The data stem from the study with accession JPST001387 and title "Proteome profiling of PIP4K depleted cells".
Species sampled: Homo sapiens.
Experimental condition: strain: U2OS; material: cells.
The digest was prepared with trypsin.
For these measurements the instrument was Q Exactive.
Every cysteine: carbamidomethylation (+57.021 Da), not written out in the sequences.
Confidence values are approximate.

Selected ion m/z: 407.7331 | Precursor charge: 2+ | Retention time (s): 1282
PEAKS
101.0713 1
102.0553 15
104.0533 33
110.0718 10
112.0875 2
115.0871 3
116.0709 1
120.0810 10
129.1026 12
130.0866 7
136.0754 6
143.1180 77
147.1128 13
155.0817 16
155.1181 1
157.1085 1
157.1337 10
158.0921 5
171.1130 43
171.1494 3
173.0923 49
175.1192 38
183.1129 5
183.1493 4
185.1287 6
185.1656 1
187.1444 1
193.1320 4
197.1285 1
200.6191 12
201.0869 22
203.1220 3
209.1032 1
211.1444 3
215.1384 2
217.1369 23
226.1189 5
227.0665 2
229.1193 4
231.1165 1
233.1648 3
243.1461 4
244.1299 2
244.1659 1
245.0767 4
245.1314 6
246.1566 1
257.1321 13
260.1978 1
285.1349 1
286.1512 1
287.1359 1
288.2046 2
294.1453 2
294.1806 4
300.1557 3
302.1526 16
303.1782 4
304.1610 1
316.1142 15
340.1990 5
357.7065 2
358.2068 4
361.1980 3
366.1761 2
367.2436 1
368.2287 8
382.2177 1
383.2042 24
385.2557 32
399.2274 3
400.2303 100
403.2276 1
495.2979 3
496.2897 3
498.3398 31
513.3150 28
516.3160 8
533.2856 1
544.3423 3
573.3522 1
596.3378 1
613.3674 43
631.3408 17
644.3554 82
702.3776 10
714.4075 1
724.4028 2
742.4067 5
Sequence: AVMLPGAR
How sure: 99%
Molecular formula: C35H63N11O9S
Monoisotopic mass: 813.4531 Da
Mass error: -1.8 ppm
Share of listed intensity explained: 55%
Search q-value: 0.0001
Organism: Homo sapiens
Measured neutral mass: 813.452 Da
Order not fixed by the main ion series: A1-V2
Marked peaks:
104.0533 Imm-M
112.0875 Imm-R-NH3
143.1180 a2
155.0817 int(PG)
157.1085 y1-H2O
158.0921 y1-NH3
171.1130 b2
175.1192 y1
183.1493 int(LP-CO)
200.6191 y4++
203.1220 int(VM-CO)
211.1444 int(LP)
217.1369 int(ML-CO)
226.1189 int(PGA)
231.1165 int(VM)
245.1314 int(ML)
246.1566 y2
286.1512 y3-NH3
302.1526 b3
303.1782 y3
382.2177 y4-H2O
383.2042 y4-NH3
400.2303 y4
496.2897 y5-NH3
513.3150 y5
644.3554 y6